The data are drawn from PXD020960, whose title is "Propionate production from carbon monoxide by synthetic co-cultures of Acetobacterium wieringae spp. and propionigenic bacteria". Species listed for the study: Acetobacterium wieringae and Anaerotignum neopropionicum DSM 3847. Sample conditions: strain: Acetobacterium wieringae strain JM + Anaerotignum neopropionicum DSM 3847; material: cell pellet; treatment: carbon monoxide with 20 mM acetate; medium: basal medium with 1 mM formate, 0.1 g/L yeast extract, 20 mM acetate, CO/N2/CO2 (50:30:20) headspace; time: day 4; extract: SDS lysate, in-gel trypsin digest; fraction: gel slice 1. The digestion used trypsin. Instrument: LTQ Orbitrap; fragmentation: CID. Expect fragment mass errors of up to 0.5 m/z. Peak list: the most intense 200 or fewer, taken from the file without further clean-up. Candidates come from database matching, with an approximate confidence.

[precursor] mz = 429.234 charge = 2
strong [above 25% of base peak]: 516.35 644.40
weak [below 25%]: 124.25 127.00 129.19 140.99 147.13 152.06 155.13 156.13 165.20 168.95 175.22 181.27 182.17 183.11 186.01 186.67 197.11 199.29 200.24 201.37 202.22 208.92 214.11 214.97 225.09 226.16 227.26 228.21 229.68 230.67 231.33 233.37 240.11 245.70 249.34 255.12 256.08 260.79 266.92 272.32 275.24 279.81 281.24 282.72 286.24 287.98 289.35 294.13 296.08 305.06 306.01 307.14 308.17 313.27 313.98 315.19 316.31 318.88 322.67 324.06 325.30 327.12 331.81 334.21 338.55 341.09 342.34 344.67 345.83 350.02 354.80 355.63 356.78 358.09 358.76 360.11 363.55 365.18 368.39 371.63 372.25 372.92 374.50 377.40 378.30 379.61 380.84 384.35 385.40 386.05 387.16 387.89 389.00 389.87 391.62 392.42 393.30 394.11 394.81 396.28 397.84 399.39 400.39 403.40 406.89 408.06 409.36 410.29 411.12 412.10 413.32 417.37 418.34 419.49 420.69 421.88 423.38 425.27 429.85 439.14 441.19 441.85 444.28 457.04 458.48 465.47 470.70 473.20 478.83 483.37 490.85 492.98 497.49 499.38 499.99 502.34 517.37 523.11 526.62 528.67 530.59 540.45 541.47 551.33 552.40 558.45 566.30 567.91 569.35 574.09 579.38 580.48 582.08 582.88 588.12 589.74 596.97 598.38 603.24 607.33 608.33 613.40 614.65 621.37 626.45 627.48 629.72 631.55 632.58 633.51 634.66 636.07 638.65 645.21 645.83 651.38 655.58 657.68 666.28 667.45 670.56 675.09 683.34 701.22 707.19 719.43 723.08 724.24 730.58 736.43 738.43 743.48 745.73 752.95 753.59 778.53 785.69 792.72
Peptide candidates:
1. NVQVQNR: high
Modified residues: none
Formula: C34H60N14O12
Backbone bonds with an ion: 5 of 6
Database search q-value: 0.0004
Source protein: Ig domain-containing protein (FXB42_07885, A0A5D0WN88)
Species: Acetobacterium wieringae
Observed mass: 856.453 Da
Order not fixed by the main ion series: N6-R7
Ions assigned: 186.01 (a2); 214.11 (b2); 289.35 (y2); 322.67 (y5++); 325.30 (b3-NH3); 342.34 (b3); 372.25 (y6++); 417.37 (y3); 418.34 (y3 isotope); 441.19 (b4); 516.35 (y4); 517.37 (y4 isotope); 627.48 (y5-NH3); 644.40 (y5); 645.21 (y5 isotope)